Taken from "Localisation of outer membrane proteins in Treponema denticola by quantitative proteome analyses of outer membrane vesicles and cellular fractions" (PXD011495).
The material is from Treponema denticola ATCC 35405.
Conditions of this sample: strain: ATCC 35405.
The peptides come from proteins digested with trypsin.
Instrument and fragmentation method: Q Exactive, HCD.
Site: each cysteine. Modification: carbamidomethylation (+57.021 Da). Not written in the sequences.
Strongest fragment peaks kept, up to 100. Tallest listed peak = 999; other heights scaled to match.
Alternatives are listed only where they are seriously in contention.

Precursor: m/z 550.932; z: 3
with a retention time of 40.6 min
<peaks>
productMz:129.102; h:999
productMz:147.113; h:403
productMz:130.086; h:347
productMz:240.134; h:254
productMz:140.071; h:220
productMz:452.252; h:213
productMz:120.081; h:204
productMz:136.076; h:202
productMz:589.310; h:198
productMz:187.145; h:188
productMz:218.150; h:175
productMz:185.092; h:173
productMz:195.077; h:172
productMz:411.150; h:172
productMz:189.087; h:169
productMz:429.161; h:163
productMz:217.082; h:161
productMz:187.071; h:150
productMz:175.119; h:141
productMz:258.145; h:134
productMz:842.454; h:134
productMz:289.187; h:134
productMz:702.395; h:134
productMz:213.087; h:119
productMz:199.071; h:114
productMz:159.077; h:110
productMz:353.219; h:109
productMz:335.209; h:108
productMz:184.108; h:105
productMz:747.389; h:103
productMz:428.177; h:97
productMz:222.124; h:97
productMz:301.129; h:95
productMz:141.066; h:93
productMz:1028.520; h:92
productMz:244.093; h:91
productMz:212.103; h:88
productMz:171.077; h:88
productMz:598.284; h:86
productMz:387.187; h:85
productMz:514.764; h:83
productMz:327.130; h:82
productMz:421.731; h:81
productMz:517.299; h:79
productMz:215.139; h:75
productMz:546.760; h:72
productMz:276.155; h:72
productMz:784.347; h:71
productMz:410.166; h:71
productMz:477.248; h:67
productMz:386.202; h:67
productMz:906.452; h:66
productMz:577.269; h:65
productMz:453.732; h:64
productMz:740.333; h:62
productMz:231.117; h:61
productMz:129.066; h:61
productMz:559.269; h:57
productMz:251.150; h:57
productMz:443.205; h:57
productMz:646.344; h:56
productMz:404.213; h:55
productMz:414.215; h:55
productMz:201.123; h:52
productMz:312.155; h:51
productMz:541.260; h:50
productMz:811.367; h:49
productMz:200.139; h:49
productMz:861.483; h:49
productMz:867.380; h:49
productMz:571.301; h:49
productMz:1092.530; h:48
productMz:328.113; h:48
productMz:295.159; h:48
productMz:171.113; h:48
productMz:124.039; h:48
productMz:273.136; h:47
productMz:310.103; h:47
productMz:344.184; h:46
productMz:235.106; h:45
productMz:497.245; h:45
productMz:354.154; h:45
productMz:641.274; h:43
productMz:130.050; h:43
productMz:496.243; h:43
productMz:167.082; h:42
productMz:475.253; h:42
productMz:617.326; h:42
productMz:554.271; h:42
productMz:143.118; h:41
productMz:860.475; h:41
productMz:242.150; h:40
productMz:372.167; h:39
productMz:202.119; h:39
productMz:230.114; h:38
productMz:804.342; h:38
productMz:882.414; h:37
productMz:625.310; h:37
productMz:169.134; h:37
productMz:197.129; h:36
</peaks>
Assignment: QTDTLGEGM(ox)LHYAAK - 99%
Modified residues: oxidation on M9
Elemental formula: C70H111N19O25S
Theoretical neutral mass: 1649.7719 Da
From protein: Ankyrin repeat protein (TDE_2693, Q73J83)
Measured neutral mass: 1649.774 Da
Stretches of unproven order: Q1-T2, D3-L5, G6-E7, G8-M9
Interpreted peaks:
129.102,y1-H2O
130.086,y1-NH3
136.076,imm Y
147.113,y1
200.139,y2-H2O
201.123,y2-NH3
202.119,a2
212.103,b2-H2O
213.087,b2-NH3
218.150,y2
230.114,b2
244.093,internal GEG
289.187,y3
295.159,y5^2
327.130,b3-H2O
328.113,b3-NH3
372.167,internal HYA
387.187,internal DTLG
414.215,internal LHY
421.731,y8-CH4SO^2
428.177,b4-H2O
429.161,b4-NH3
443.205,internal HYAA
452.252,y4
453.732,y8^2
514.764,y10-CH4SO^2
541.260,b5-H2O
546.760,y10^2
559.269,b5
589.310,y5
598.284,b6-H2O
702.395,y6
784.347,b8-H2O
842.454,y8-CH4SO
906.452,y8
1028.520,y10-CH4SO